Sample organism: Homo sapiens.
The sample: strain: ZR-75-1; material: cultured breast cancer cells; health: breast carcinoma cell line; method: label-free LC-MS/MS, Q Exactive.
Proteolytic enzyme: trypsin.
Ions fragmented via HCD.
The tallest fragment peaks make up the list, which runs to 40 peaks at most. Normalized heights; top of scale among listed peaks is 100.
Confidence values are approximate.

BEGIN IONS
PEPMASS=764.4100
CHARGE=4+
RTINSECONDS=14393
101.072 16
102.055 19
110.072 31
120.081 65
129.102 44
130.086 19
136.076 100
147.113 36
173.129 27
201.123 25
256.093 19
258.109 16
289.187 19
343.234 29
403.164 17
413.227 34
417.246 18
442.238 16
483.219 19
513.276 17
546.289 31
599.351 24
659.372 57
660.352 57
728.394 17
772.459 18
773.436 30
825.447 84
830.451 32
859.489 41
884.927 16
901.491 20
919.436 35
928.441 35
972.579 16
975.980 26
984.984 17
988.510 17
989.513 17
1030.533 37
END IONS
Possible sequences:
#1 GRVEAFLGAELC[Carbamidomethyl]QEAHSIILSILEQAAK isolated at M+1 | 90%
Elemental formula: C134H221N37O42S | Calculated mass: 3052.6016 Da | Bonds covered: 18 of 27
Interpreted peaks: 147.113 (y1), 289.187 (y3), 417.246 (y4), 546.289 (y5), 659.372 (y6), 772.459 (y7), 859.489 (y8), 972.579 (y9), 442.238 (b4), 513.276 (b5), 660.352 (b6), 773.436 (b7), 830.451 (b8), 901.491 (b9), 1030.533 (b10), 884.927 (b16²⁺), 928.441 (b17²⁺), 984.984 (b18²⁺), 129.102 (y1-H2O), 130.086 (y1-NH3), 201.123 (y2-NH3), 919.436 (b17-H2O²⁺), 975.980 (b18-H2O²⁺), 258.109 (int. QE), 403.164 (int. ELC[Carbamidomethyl]), 101.072 (imm(Q)), 102.055 (imm(E)), 110.072 (imm(H)), 120.081 (imm(F))